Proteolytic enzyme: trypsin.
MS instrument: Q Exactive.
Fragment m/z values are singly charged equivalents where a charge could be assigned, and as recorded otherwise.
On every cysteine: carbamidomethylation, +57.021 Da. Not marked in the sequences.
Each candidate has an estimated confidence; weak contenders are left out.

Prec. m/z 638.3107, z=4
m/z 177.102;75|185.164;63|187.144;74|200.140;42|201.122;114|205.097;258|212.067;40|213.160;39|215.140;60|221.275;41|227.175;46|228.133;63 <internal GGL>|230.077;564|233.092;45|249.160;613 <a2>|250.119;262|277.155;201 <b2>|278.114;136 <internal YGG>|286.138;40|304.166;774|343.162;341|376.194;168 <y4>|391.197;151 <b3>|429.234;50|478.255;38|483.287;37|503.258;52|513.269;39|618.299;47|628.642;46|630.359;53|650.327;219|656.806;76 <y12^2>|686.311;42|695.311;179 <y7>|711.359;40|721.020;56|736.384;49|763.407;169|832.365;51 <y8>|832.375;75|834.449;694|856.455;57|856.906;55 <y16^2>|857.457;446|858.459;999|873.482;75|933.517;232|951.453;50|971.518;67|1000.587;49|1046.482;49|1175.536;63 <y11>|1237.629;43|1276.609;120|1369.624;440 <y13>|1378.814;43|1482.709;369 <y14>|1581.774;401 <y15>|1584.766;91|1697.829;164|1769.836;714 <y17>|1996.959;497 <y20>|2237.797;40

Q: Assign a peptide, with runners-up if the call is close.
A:
- YLNYGGLGMVIGHEITHGFDGSGR [0.99]

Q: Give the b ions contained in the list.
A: b2 and b3.

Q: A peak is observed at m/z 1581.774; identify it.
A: Assignment for m/z 1581.774: y15, i.e. the last 15 residues (VIGHEITHGFDGSGR), charge 1+.